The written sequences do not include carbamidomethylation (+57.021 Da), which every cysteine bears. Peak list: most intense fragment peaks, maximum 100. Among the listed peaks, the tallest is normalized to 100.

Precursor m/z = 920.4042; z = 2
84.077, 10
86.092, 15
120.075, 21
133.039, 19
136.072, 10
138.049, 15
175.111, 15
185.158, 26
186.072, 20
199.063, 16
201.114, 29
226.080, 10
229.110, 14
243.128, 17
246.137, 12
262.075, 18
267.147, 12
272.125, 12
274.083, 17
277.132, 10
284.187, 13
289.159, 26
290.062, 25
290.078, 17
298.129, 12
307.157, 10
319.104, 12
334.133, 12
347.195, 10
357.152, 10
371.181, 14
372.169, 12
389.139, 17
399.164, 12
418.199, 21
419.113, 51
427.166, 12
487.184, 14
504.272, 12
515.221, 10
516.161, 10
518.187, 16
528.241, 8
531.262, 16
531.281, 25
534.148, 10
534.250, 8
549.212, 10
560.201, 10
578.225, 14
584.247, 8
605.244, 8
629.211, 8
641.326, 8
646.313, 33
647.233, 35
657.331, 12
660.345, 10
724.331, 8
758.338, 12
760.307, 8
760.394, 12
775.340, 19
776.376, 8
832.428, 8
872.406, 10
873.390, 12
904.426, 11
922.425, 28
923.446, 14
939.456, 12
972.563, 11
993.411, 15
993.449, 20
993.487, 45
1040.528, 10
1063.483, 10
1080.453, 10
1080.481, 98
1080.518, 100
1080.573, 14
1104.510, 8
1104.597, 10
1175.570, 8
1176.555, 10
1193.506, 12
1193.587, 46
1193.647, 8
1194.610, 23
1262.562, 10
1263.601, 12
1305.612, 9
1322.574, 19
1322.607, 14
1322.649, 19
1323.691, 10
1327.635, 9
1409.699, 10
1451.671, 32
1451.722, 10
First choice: DLCEEISAFEDLENR
Estimated confidence: 99%
Intensity explained: 29%
Bond coverage: 11 of 14
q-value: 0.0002
Neutral mass: 1838.794 Da
Residues the ladder does not order: D1-C3, N14-R15
Annotated peaks:
ion	m/z
y2	289.159
int. EEI	372.169
b3	389.139
y3	418.199
b4	518.187
y4	531.281
b5-H2O	629.211
y5	646.313
b5	647.233
b6	760.307
y6	775.340
y7	922.425
y8	993.449
y9	1080.481
y10-H2O	1175.570
y10-NH3	1176.555
y10	1193.587
y11	1322.607
y12	1451.671

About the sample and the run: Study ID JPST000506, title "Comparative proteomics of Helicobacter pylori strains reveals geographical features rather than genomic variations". Conditions of this sample: organism: Helicobacter pylori. The peptides come from proteins digested with trypsin.